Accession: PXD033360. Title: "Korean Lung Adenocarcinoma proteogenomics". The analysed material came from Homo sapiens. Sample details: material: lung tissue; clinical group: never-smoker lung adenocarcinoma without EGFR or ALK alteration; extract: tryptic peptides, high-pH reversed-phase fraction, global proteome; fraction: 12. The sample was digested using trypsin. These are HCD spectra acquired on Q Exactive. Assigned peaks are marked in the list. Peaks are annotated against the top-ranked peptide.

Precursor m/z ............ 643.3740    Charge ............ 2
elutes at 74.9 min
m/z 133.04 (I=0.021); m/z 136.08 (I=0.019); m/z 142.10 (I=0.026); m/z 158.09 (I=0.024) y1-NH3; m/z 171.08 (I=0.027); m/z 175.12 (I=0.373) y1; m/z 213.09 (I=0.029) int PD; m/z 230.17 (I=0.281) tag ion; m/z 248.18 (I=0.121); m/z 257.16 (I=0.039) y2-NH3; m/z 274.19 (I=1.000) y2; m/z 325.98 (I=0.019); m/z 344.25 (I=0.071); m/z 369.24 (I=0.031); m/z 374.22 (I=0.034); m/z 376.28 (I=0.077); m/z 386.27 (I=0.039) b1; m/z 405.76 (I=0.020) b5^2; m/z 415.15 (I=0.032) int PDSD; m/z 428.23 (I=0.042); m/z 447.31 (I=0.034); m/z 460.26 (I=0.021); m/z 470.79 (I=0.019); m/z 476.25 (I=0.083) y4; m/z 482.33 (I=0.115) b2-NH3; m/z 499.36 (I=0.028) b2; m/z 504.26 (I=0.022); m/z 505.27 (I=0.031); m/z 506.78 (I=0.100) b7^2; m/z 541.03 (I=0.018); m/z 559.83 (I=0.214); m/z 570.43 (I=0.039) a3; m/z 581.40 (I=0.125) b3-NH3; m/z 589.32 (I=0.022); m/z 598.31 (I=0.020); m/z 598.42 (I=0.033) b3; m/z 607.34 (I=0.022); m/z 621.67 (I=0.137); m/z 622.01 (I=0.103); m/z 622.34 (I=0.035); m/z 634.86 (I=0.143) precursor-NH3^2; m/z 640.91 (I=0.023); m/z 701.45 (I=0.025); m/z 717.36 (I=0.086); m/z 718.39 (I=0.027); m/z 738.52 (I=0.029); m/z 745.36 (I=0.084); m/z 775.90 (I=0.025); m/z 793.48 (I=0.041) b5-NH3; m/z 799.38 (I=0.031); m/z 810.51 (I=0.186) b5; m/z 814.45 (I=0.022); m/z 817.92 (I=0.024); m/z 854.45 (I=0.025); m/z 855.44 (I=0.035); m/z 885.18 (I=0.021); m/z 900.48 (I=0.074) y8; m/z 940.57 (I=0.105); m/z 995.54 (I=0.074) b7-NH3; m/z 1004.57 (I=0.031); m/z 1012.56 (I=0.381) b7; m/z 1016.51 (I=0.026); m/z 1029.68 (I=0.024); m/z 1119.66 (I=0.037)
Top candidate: [TMT6plex]-RLVPDSDVR 0.98
Chemical formula: C52[13C]4H97N16[15N]O17; Calculated monoisotopic mass: 1284.7353 Da; Mass error: -1.4 ppm; Share of listed intensity explained: 64%; Bonds covered: 6 of 8; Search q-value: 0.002; Source protein: Hexokinase-1 (HK1, P19367); Protein positions: 433-441; Species: Homo sapiens; Measured neutral mass: 1284.733 Da; Residues the ladder does not order: P4-D5, S6-D7